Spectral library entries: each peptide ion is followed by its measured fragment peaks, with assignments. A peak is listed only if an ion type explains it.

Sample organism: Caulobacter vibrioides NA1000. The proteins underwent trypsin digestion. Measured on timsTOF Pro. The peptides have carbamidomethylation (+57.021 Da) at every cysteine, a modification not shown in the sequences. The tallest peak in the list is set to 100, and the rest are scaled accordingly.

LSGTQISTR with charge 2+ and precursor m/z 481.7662
(201.124,1) <b_2>
(230.115,2) <internal TQ>
(240.137,5) <b_3-H2O>
(259.139,1) <y_2-NH3>
(276.164,3) <y_2>
(287.137,3) <internal GTQ>
(341.183,1) <b_4-H2O>
(363.197,33) <y_3>
(459.256,2) <y_4-NH3>
(470.220,2) <b_5-NH3>
(476.283,39) <y_4>
(487.252,3) <b_5>
(586.324,4) <y_5-H2O>
(587.314,6) <y_5-NH3>
(604.339,39) <y_5>
(670.345,1) <b_7-NH3>
(687.365,4) <b_7>
(705.386,25) <y_6>
(744.395,17) <y_7-H2O>
(762.409,92) <y_7>
(831.433,25) <y_8-H2O>
(849.441,100) <y_8>
Certainty: firm

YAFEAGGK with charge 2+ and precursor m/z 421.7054
(204.135,10) <y_2>
(235.110,4) <b_2>
(261.161,10) <y_3>
(277.121,4) <internal FE>
(304.651,2) <y_6++>
(314.182,1) <y_4-H2O>
(332.191,42) <y_4>
(340.174,3) <y_7++>
(348.156,4) <internal AFE>
(443.223,24) <y_5-H2O>
(461.236,33) <y_5>
(590.287,2) <y_6-H2O>
(608.303,90) <y_6>
(679.340,100) <y_7>
Certainty: firm